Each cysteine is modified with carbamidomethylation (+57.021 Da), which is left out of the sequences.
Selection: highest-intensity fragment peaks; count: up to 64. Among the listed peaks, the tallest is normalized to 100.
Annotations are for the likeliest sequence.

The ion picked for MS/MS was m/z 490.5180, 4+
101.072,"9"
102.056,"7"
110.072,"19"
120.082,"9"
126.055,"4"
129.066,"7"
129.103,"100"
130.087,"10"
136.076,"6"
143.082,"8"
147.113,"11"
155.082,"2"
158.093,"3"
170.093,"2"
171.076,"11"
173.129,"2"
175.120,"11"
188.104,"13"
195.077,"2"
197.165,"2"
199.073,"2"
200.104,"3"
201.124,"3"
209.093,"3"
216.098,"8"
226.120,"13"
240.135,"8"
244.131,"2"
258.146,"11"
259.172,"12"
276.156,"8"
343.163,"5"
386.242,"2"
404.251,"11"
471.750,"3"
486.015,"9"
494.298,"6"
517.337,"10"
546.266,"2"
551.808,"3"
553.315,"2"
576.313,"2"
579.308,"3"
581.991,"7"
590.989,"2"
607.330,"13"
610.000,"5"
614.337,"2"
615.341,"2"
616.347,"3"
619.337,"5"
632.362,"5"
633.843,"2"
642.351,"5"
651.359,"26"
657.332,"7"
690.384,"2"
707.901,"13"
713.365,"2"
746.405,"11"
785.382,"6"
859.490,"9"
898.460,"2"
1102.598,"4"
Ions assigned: y1-H2O (129.103) | y11++ (651.359) | y12++ (707.901) | b11++ (607.330) | a2 (188.104) | y4++ (259.172) | y6 (746.405) | y1 (147.113) | y2-H2O (258.146) | y3 (404.251) | y4 (517.337) | y1-NH3 (130.087) | y7 (859.490) | Imm-Q (101.072) | p-H2O++++ (486.015) | y2 (276.156) | b2 (216.098) | Imm-E (102.056) | y15+++ (581.991) | y8++ (494.298) | int LND (343.163) | y5 (632.362) | y11-H2O++ (642.351) | y9 (1102.598) | y9++ (551.808) | int AQ (200.104) | y5-NH3 (615.341) | b16-NH3++ (898.460) | int DK (244.131) | y3-H2O (386.242) | b2-NH3 (199.073)
Proposed sequence: NTSNKIAQDKLNDIKEK - 99%
Elemental formula: C82H143N25O30
Theoretical neutral mass: 1958.0433 Da
Precursor error: -0.2 ppm
Intensity explained: 68%
Species: Homo sapiens
Stretches of unproven order: N1-T2, S3-K5, A7-Q8

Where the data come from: Sample source (organism): Homo sapiens. Recorded for this sample: material: peripheral blood mononuclear cells; treatment: inflammatory stimulation plus dexamethasone; extract: nuclear proteins; method: Q Exactive LC-MS/MS. The peptides result from digestion with trypsin. Peptides were fragmented with HCD.